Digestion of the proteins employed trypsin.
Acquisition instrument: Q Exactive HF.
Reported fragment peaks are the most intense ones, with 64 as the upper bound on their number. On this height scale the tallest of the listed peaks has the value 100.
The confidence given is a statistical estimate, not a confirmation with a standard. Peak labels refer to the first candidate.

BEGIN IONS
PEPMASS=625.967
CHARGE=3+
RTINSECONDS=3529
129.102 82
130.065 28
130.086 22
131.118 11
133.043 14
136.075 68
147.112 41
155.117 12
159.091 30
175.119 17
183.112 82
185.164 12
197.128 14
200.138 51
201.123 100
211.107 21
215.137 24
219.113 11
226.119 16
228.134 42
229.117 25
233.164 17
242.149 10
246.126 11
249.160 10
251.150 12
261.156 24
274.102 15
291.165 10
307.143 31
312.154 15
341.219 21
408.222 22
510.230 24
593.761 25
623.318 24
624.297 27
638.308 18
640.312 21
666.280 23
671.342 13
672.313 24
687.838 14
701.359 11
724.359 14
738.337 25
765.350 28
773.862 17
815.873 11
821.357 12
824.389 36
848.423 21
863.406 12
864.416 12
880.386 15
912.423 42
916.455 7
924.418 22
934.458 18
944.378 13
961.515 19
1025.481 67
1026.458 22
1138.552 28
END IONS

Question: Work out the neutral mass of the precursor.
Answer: The expression (m/z − 1.00728) × 3 evaluates to 1874.879 Da.

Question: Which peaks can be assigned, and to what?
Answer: 147.112 y1 | 261.156 y2 | 408.222 y3 | 624.297 y5 | 924.418 y7 | 1025.481 y8 | 638.308 y10^2+ | 687.838 y11^2+ | 773.862 y13^2+ | 824.389 y14^2+ | 229.117 b2 | 738.337 b7 | 1138.552 b10 | 129.102 y1-18 | 130.086 y1-17 | 765.350 y13-17^2+ | 815.873 y14-17^2+ | 211.107 b2-18 | 312.154 b3-18 | 934.458 b9-18 | 201.123 a2 | 274.102 TGD internal | 159.091 immonium W

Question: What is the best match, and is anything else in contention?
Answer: EVTGDVHLTWNSEFNK, probability 99%